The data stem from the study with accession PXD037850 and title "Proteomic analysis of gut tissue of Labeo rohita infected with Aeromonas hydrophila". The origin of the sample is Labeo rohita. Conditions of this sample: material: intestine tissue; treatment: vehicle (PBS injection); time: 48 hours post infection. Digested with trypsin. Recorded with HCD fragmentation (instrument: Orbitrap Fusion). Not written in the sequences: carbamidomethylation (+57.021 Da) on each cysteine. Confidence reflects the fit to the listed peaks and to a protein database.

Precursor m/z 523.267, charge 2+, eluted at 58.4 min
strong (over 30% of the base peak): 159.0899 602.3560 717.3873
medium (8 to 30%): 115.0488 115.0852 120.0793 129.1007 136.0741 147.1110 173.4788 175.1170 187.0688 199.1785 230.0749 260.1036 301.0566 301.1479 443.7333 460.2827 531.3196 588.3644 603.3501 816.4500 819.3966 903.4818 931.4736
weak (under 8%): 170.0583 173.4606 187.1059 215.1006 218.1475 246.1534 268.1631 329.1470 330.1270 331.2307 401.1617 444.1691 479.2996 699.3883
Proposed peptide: [Carbamyl]-ADVDAATLAR
Probability correct: 90%
Modified residues: carbamylation on the N-terminus | Formula: C42H72N14O17 | Share of listed intensity explained: 53% | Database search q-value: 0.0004 | Precursor neutral mass: 1044.519 Da
Explained peaks:
* 175.12 = y1
* 246.15 = y2
* 460.28 = y4
* 531.32 = y5
* 602.36 = y6
* 717.39 = y7
* 816.45 = y8
* 931.47 = y9
* 115.05 = b1
* 230.07 = b2
* 444.17 = b4
* 301.15 = a3
* 187.07 = DA internal
* 187.11 = DV-CO internal
* 215.10 = DV internal
* 330.13 = DVD internal
* 401.16 = DVDA internal